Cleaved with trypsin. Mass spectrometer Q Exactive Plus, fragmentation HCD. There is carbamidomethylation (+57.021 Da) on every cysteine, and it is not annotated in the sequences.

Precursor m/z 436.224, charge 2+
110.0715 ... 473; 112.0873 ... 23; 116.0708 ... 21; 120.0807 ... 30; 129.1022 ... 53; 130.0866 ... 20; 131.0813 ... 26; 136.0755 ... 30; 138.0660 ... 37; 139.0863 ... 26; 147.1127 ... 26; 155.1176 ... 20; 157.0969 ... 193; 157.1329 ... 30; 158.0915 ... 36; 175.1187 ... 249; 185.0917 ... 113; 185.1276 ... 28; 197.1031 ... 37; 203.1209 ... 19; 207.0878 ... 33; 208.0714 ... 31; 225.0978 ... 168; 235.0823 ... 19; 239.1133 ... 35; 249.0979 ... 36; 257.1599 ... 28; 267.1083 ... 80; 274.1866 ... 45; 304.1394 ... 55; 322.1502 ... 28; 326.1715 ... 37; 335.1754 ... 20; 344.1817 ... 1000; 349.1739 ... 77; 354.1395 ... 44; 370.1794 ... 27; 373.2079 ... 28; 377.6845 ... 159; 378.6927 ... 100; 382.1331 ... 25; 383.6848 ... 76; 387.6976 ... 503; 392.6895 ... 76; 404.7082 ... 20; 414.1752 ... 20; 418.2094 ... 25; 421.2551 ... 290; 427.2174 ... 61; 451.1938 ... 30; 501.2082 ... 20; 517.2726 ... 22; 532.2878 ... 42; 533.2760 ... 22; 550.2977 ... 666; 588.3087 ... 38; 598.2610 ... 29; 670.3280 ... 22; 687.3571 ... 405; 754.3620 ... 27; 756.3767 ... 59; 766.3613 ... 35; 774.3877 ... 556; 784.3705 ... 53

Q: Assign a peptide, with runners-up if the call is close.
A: PSHEFVR
Chance of being right: 0.99

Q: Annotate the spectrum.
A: 175.1187 -> y1, 274.1866 -> y2, 421.2551 -> y3, 550.2977 -> y4, 687.3571 -> y5, 344.1817 -> y5++, 774.3877 -> y6, 387.6976 -> y6++, 185.0917 -> b2, 322.1502 -> b3, 451.1938 -> b4, 598.2610 -> b5, 158.0915 -> y1-NH3, 257.1599 -> y2-NH3, 532.2878 -> y4-H2O, 533.2760 -> y4-NH3, 670.3280 -> y5-NH3, 335.1754 -> y5-H2O++, 756.3767 -> y6-H2O, 378.6927 -> y6-H2O++, 304.1394 -> b3-H2O, 157.0969 -> a2, 427.2174 -> prec-H2O++, 197.1031 -> int SH-CO, 207.0878 -> int SH-H2O, 225.0978 -> int SH, 239.1133 -> int HE-CO, 249.0979 -> int HE-H2O, 267.1083 -> int HE, 354.1395 -> int SHE, 414.1752 -> int HEF, 501.2082 -> int SHEF, 110.0715 -> H immonium, 112.0873 -> R-NH3 immonium, 120.0807 -> F immonium

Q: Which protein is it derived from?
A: 40S ribosomal protein S19 (AXG93_1712s1130, A0A176W0F6), residues 12 to 18 (shared; other genes: 1).

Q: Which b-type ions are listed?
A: b2, b3, b4 and b5.

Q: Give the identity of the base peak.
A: The peak at m/z 344.1817 comes from y5++, that is, the last 5 residues (HEFVR), charge 2+.

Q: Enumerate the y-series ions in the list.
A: y1, y2, y3, y4, y5 and y6.